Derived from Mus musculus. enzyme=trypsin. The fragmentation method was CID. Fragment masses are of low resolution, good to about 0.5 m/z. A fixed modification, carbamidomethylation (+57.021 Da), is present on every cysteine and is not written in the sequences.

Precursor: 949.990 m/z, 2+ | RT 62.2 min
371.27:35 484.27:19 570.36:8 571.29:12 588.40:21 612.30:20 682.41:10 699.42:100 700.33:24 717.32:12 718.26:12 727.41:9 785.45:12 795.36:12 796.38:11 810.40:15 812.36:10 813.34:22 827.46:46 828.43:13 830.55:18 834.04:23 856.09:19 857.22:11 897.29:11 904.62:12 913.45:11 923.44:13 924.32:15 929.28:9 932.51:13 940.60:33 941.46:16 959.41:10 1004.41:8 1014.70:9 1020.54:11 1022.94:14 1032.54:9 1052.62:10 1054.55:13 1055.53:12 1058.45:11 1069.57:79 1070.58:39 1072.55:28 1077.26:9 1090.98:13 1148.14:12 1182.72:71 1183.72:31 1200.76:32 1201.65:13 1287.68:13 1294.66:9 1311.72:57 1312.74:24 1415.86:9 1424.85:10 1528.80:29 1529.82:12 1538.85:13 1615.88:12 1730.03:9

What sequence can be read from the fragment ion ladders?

For precursor m/z 949.990 and charge 2+: neutral mass 1897.965 Da.

From the C-terminus, the y series, with water plus one proton (19.018) as its origin:
y ion 371.27: +352.25 = an unresolved gap
y ion 484.27: +113.00 = L/I
y ion 612.30: +128.03 = K/Q
y ion 699.42: +87.12 = S
y ion 827.46: +128.04 = K/Q
y ion 940.60: +113.14 = L/I
y ion 1069.57: +128.97 = E
y ion 1182.72: +113.15 = L/I
y ion 1311.72: +129.00 = E
y ion 1424.85: +113.13 = L/I
y ion 1538.85: +114.00 = N
Delta (MH+ - last y): 360.12 = an unresolved gap

Series: b; read from: N-terminus; start: a proton (1.007):
b ion 588.40: +587.39 = an unresolved gap
b ion 717.32: +128.92 = E
b ion 830.55: +113.23 = L/I
b ion 959.41: +128.86 = E
b ion 1072.55: +113.14 = L/I
b ion 1200.76: +128.21 = K/Q
b ion 1287.68: +86.92 = S
b ion 1415.86: +128.18 = K/Q
b ion 1528.80: +112.94 = L/I
b ion 1615.88: +87.08 = S
Remainder from the last b ion to MH+ minus water: 265.08 = a gap consistent with H + K/Q

That gives [360.12]NLELEL(K/Q)S(K/Q)LS[265.08]; these steps do not settle the rest. Read L as L or I.

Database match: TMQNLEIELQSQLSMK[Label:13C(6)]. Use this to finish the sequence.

Gap 360.12 -> TMQ (360.147)
Gap 265.08 -> MK[Label:13C(6)] (265.156)
Peptide mass: 1897.958 Da (calculated).

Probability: 99%
Labelled peaks: 371.27: y3, 484.27: y4, 570.36: b5-H2O, 571.29: b5-NH3, 588.40: b5, 612.30: y5, 682.41: y6-NH3, 699.42: y6, 717.32: b6, 810.40: y7-NH3, 812.36: b7-H2O, 813.34: b7-NH3, 827.46: y7, 828.43: y7 isotope, 830.55: b7, 834.04: y14++, 940.60: y8, 959.41: b8, 1052.62: y9-NH3, 1054.55: b9-H2O, 1069.57: y9, 1070.58: y9 isotope, 1072.55: b9, 1182.72: y10, 1183.72: y10 isotope, 1200.76: b10, 1201.65: b10 isotope, 1287.68: b11, 1294.66: y11-NH3, 1311.72: y11, 1312.74: y11 isotope, 1415.86: b12, 1424.85: y12, 1528.80: b13, 1529.82: b13 isotope, 1538.85: y13, 1615.88: b14